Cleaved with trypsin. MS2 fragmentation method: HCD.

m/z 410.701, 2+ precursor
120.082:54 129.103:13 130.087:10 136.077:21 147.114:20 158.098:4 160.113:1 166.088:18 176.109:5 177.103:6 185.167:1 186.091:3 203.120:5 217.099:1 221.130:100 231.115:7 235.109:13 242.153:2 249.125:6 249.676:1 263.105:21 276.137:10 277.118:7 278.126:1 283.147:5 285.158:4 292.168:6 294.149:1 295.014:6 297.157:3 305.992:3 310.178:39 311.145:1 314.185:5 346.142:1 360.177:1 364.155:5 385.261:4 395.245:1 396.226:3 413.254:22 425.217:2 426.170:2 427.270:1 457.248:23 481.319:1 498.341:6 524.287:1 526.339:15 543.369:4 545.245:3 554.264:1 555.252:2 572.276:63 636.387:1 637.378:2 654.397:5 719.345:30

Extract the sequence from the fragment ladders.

The precursor's neutral mass is 819.387 Da, given m/z 410.701 and charge 2+.

Reading the y ions from the C-terminus, with water plus a proton (19.018) as the start:
y1 147.114: +128.096 = K
y2 310.178: +163.064 = Y
y3 457.248: +147.070 = F
y4 572.276: +115.028 = D
y5 719.345: +147.069 = F
Remaining mass between the last y ion and MH+: 101.05 = T

b ladder (N-terminus first), start = proton (1.007):
b2 249.125: +248.118 = a gap (could be F + T, in either order)
b3 364.155: +115.030 = D
Last b ion to MH+ minus water: 438.23 = an unread stretch

TFDFYK, calculated mass 819.380 Da, is the peptide that was matched.

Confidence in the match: secure, 99%
Annotation: {"imm F": 120.082, "y1-H2O": 129.103, "y1-NH3": 130.087, "imm Y": 136.077, "y1": 147.114, "a2": 221.130, "b2-H2O": 231.115, "internal FD-CO": 235.109, "b2": 249.125, "internal FD": 263.105, "y4-NH3^2+": 278.126, "y2-H2O": 292.168, "y2": 310.178, "b3-H2O": 346.142, "y5^2+": 360.177, "b3": 364.155, "internal DFY": 426.170, "y3": 457.248, "y4-H2O": 554.264, "y4-NH3": 555.252, "y4": 572.276, "y5": 719.345}